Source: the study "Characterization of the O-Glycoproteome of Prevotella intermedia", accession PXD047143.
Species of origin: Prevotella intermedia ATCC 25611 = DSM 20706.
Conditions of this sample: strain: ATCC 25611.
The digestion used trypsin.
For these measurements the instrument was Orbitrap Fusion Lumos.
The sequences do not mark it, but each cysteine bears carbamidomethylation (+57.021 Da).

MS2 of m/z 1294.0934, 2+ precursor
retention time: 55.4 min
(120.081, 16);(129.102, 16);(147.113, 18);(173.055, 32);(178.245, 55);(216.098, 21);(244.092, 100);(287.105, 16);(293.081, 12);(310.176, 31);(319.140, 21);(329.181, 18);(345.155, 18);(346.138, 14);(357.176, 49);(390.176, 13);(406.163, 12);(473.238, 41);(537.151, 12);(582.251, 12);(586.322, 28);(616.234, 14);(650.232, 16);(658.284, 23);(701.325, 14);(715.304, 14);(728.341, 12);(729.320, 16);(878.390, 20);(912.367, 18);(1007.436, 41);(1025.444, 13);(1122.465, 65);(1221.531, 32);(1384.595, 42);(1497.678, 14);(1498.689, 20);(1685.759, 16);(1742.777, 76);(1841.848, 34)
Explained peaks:
147.11  y1 +K
310.18  y2 +Y
473.24  y3 +Y
586.32  y4 +L
878.39  y6 +M[Dioxidation]E
1007.44  y7 +E
1122.47  y8 +D
1221.53  y9 +V
1384.60  y10 +Y
1497.68  y11 +L
1685.76  y13 +ST
1742.78  y14 +G
1841.85  y15 +V
173.06  b2 +DG
244.09  b3 +A
357.18  b4 +I
129.10  y1-H2O
658.28  b7-NH3
728.34  b8-H2O
729.32  b8-NH3
216.10  a3
329.18  a4
293.08  internal-EM[Dioxidation]
319.14  internal-FNG
390.18  internal-FNGA
406.16  internal-M[Dioxidation]EL
537.15  internal-DEM[Dioxidation]E
120.08  immonium F
1498.69  y11 13C
Call: DGAIFNGAVGSTLYVDEM[Dioxidation]ELYYK (0.90)
Mods: dioxidation on M18 | Molecular formula: C116H171N25O40S | Calculated monoisotopic mass: 2586.1836 Da | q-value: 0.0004 | Order taken from the database: D1-G2, F5-A8, S11-T12, M18-E19